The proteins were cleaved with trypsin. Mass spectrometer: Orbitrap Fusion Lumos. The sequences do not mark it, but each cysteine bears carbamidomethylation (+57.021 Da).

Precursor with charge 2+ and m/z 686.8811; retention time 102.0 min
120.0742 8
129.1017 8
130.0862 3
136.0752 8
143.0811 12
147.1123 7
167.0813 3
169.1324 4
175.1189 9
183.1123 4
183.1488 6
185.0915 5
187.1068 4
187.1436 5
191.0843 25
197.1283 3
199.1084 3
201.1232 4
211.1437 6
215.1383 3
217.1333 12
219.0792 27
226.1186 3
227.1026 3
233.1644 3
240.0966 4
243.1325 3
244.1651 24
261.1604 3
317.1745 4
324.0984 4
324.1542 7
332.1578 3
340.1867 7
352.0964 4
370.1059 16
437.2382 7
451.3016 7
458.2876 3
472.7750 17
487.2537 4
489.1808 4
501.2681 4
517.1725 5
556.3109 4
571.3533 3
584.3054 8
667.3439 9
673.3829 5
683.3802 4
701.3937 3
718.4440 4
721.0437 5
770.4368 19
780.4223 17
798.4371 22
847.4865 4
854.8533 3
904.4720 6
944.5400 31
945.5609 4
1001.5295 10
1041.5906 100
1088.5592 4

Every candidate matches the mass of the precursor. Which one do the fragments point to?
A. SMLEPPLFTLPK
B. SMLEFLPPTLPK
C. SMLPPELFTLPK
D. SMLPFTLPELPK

It is C, SMLPPELFTLPK. b and y ions matched: 6 for A, 5 for B, 9 for C and 7 for D.

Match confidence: very high, 99%
Peak labels: 1041.5906 y_9; 944.5400 y_8; 219.0792 b_2; 191.0843 a_2; 244.1651 y_2; 472.7750 y_8++; 584.3054 internal-PPELF; 129.1017 y_1-H2O; 340.1867 internal-PEL; 437.2382 internal-LPPE; 147.1123 y_1; 324.1542 internal-PPE; 183.1488 internal-LP-CO; 211.1437 internal-LP; 187.1436 internal-TL-CO; 487.2537 internal-PELF; 847.4865 y_7; 718.4440 y_6; 197.1283 internal-TL-H2O; 215.1383 internal-TL; 199.1084 internal-PE-CO; 233.1644 internal-LF-CO; 458.2876 y_4; 243.1325 internal-EL; 332.1578 b_3; 227.1026 internal-PE; 261.1604 internal-LF; 130.0862 y_1-NH3